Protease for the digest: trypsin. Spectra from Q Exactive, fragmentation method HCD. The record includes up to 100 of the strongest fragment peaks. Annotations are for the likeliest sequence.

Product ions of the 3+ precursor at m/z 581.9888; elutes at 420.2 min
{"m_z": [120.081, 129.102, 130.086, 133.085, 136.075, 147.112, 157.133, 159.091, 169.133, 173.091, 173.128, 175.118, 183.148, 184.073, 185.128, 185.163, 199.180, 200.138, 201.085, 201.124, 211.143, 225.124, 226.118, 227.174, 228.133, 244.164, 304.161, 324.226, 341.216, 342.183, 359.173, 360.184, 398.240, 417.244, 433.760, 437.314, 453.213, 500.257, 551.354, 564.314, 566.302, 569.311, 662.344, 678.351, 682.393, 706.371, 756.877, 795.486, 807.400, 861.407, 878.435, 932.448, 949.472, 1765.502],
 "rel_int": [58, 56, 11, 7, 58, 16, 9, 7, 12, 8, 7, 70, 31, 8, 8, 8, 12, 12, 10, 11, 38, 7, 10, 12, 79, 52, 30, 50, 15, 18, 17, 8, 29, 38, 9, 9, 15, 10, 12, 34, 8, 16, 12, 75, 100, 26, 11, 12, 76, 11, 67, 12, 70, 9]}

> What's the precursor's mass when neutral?
1742.945 Da [(m/z − 1.00728) × 3].

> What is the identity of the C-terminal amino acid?
R, arginine.

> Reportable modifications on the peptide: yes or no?
Modifications to report: none.

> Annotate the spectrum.
immonium F = 120.08; int LA-CO = 157.13; int AE-CO = 173.09; y1 = 175.12; int PI-CO = 183.15; int LA = 185.13; int IL-CO = 199.18; a2 = 200.14; int AE = 201.09; int PI = 211.14; int IL = 227.17; b2 = 228.13; y2 = 304.16; int PIL = 324.23; int MPI = 342.18; b3 = 359.17; y3 = 417.24; int PILL = 437.31; y4 = 564.31; b5 = 569.31; y5 = 678.35; b6 = 682.39; b7 = 795.49; y6 = 807.40; y7-NH3 = 861.41; y7 = 878.44; y8-NH3 = 932.45; y8 = 949.47

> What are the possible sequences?
VQMPILLAAENFLER - firm

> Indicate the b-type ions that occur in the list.
b2, b3, b5, b6 and b7.